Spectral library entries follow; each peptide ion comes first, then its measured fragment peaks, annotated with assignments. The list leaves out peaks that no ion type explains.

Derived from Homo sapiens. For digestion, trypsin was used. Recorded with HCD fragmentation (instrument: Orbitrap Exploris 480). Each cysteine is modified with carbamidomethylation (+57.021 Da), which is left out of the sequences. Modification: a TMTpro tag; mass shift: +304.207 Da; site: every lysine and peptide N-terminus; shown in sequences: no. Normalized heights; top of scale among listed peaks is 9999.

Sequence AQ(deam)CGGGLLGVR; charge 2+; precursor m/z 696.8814
(158.092; 2589) "y1-NH3", (175.119; 9999) "y1", (305.214; 4548) "cleaved tag", (314.182; 1623) "y3-NH3", (348.256; 1488) "a1"
(376.251; 4332) "b1", (427.264; 1600) "y4-NH3", (505.294; 1733) "b2", (728.442; 2394) "y8", (836.387; 6327) "b6"
(888.469; 5660) "y9", (921.475; 1652) "a7", (949.472; 5989) "b7", (1017.513; 4063) "y10", (1062.553; 2052) "b8"
(1119.579; 2946) "b9"
Estimated confidence: 0.99

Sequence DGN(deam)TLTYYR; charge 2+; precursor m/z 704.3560
(136.075; 2370) "imm Y", (158.092; 508) "y1-NH3", (175.118; 2407) "y1", (305.214; 1070) "cleaved tag", (321.155; 1036) "y2-NH3"
(338.182; 400) "y2", (420.240; 2817) "b1", (484.218; 406) "y3-NH3", (501.244; 481) "y3", (592.288; 1770) "b3"
(602.292; 526) "y4", (693.336; 720) "b4", (695.349; 436) "precursor-H2O++", (798.412; 532) "y6-H2O", (806.419; 600) "b5"
(816.423; 9999) "y6", (889.457; 723) "b6-H2O", (907.465; 550) "b6", (913.439; 445) "y7-H2O", (931.450; 932) "y7"
(988.471; 7524) "y8"
Estimated confidence: 0.99